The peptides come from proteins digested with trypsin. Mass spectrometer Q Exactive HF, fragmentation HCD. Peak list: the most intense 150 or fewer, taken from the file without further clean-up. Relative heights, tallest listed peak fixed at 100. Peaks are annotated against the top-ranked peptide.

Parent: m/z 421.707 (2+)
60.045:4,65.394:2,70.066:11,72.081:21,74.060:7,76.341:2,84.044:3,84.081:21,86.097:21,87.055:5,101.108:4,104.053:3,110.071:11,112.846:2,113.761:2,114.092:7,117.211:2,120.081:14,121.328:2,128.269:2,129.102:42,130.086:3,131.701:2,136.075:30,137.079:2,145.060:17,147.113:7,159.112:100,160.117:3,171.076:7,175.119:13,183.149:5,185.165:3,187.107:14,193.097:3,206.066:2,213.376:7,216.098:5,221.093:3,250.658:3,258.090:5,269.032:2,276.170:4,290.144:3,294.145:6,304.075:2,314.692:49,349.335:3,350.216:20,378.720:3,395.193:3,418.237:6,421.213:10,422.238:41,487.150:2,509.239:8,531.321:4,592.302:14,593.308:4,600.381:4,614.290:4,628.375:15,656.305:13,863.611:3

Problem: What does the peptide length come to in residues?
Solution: 7 residues long.

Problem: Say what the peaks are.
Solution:
y1: 147.113
y3: 395.193
y4: 509.239
y5: 656.305
b2: 187.107
y1-H2O: 129.102
y1-NH3: 130.086
a1: 60.045
a2: 159.112
imm. V: 72.081
imm. T: 74.060
imm. K-NH3: 84.081
imm. N: 87.055
imm. K: 101.108
imm. M: 104.053
imm. F: 120.081
a2 M+1: 160.117

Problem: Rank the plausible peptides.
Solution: SVFNM[+15.9949]TK [good, 95%]

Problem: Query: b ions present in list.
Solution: b2.

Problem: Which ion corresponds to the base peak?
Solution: m/z 159.112 is assigned as a2, that is, the first 2 residues (SV), charge 1+, minus CO.

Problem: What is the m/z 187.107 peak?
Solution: That peak, m/z 187.107, is b2: the first 2 residues (SV), charge 1+.